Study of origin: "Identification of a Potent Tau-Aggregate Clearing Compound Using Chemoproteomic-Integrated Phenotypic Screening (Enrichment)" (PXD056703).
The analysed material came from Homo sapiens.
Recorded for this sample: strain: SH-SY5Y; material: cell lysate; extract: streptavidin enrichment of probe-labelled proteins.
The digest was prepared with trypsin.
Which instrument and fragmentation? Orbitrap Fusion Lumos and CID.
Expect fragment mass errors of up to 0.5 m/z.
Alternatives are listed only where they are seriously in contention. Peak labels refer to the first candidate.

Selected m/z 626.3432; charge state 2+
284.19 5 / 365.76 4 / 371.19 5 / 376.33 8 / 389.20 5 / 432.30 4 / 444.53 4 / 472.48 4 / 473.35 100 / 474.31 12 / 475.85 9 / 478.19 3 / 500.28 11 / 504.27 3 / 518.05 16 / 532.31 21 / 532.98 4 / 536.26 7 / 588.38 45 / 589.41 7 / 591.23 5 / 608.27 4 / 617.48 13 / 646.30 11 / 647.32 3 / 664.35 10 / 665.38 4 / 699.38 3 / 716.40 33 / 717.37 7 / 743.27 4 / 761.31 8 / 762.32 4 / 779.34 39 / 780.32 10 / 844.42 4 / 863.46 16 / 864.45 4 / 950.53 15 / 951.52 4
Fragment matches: y1+ at 376.33, y2+ at 473.35, y3+ at 588.38, y4+ at 716.40, y5+ at 863.46, y5++ at 432.30, y6+ at 950.53, y6++ at 475.85, y7++ at 532.31, b4+ at 389.20, b5+ at 536.26, b6+ at 664.35, b7+ at 779.34, y4-NH3+ at 699.38, b3-H2O+ at 284.19, b4-H2O+ at 371.19, b6-H2O+ at 646.30, b7-H2O+ at 761.31, precursor-H2O++ at 617.48, y2+ isotope at 474.31, y3+ isotope at 589.41, b6+ isotope at 665.38, y4+ isotope at 717.37, b7+ isotope at 780.32, y5+ isotope at 864.45, y6+ isotope at 951.52
Peptide: TSLSFQDPK(tmt) - firm
Monoisotopic mass: 1250.6710 Da; Error: +0.7 ppm; Share of listed intensity explained: 85%; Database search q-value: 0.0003; Protein: Nestin (NES, P48681); Species: Homo sapiens; Observed mass: 1250.672 Da; Order not fixed by the main ion series: T1-S2